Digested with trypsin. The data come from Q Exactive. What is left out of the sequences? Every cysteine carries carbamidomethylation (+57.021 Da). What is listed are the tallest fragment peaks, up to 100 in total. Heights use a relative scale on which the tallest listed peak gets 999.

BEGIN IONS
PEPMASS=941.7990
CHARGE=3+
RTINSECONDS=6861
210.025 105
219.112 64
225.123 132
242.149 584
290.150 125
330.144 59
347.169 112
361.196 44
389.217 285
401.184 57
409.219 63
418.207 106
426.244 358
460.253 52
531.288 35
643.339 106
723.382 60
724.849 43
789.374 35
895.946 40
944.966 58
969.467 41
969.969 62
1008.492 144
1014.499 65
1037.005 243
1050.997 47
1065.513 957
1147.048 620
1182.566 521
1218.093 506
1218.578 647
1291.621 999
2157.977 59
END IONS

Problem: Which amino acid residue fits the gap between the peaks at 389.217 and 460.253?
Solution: The distance between the peaks is 71.036, which fits the residue mass of alanine (A), 71.037.

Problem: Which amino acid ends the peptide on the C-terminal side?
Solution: Arginine, R.

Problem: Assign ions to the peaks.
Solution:
ion	m/z
y23 2+	1291.621
y19 2+	1065.513
y20 2+	1147.048
b2	242.149
y21 2+	1182.566
y22 2+	1218.093
y4	426.244
b3	389.217
y18 2+	1037.005
y17 2+	1008.492
b2-NH3	225.123
FAA internal	290.150
QFA internal	347.169
QFAA internal	418.207
y9	1014.499
FA internal	219.112
y4-NH3	409.219
y7	723.382
b4	460.253
b18 2+	1050.997
y12 2+	724.849
y13 2+	789.374
b5	531.288

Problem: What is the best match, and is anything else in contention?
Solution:
  IQFAAYGGPEVLEYRDYQPAEPGPR 99%

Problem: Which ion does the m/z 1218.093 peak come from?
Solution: The m/z 1218.093 peak is y22 2+, meaning the last 22 residues (AAYGGPEVLEYRDYQPAEPGPR), charge 2+.

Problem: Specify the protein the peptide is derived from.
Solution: Quinone oxidoreductase (qor, P43903), residues 5 to 29.

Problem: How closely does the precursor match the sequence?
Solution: m/z calculated: 941.7961. Resulting error: +3.1 ppm.